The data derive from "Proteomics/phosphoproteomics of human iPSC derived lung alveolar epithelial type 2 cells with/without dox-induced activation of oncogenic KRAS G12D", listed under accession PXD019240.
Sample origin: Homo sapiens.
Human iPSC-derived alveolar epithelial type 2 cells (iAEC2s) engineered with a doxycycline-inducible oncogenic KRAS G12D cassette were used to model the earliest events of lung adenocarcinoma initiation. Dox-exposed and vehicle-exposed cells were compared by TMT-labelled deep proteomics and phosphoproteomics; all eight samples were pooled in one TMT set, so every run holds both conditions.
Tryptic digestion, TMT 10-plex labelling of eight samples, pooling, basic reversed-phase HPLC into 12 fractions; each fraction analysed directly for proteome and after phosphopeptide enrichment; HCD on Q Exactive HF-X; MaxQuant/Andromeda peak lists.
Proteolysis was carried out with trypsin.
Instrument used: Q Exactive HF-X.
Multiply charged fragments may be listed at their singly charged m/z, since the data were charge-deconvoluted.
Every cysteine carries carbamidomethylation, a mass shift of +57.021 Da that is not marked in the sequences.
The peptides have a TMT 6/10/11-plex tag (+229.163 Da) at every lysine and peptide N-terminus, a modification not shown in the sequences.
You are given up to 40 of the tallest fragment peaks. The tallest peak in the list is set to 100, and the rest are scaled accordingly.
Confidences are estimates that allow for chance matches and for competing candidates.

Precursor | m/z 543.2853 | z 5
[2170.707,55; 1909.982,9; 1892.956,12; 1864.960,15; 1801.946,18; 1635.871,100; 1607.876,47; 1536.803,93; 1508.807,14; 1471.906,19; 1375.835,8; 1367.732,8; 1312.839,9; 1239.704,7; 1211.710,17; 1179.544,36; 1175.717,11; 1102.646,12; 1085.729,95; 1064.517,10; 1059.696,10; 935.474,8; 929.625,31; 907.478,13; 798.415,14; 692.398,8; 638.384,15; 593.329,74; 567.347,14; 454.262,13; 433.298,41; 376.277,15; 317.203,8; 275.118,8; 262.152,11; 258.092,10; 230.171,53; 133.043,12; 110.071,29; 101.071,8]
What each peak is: 376.277: y1 +K, 433.298: y2 +G, 593.329: y3 +C, 692.398: y4 +V, 317.203: b1 +S, 454.262: b2 +H, 567.347: b3 +L, 638.384: b4 +A, 798.415: b5 +C, 935.474: b6 +H, 1064.517: b7 +E, 1179.544: b8 +D, 1536.803: b9 +K, 1635.871: b10 +V, 1892.956: b12 +PC, 907.478: a6, 1508.807: a9, 1607.876: a10, 1864.960: a12, 258.092: int. PC, 101.071: imm(Q), 110.071: imm(H), 133.043: imm(C(cam)), 230.171: whole tag
Proposed peptide: SHLACHEDKVPCQVCGK (0.99)
Modifications: only the fixed ones
Molecular formula: C106[13C]12H193N30[15N]3O33S3
Share of listed intensity explained: 67%
Protein match: POZ-, AT hook-, and zinc finger-containing protein 1 (PATZ1, Q9HBE1)
Protein positions: 459-475
Residues the ladder does not order: P11-C12